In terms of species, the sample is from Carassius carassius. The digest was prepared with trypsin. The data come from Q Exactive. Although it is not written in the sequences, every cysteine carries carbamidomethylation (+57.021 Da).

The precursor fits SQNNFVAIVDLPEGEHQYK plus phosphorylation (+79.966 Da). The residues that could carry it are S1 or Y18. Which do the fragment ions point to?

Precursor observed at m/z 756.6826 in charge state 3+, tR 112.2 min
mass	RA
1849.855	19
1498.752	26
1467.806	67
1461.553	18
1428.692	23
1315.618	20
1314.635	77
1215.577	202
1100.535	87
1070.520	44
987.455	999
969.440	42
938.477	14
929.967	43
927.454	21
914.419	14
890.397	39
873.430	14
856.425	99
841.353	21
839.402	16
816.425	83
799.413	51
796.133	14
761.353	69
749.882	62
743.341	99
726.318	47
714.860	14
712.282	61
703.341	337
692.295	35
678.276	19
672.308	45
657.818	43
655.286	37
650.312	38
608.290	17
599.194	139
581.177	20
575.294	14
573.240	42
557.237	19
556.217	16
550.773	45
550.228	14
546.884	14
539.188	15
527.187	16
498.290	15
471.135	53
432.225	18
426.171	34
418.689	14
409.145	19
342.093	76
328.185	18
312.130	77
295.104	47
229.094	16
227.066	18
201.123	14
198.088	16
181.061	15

S1 fits y8 at 987.455, y9 at 1100.535 and y10 at 1215.577; the alternative, Y18, fails to. Site = S1; peptide = S[Phospho]QNNFVAIVDLPEGEHQYK.

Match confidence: confident, 99%
Interpreted peaks: 198.088: b2-98, 229.094: int(NN), 312.130: b3-98, 328.185: int(IVD), 426.171: b4-98, 432.225: int(NFVA), 550.228: int(PEGEH), 550.773: y9^2, 573.240: b5-98, 575.294: y4, 608.290: y10^2, 657.818: y11^2, 672.308: b6-98, 743.341: b7-98, 749.882: y13^2, 761.353: y6, 799.413: y14^2, 856.425: b8-98, 890.397: y7, 929.967: y16^2, 969.440: y8-18, 987.455: y8, 1070.520: b10-98, 1100.535: y9, 1215.577: y10, 1314.635: y11, 1498.752: y13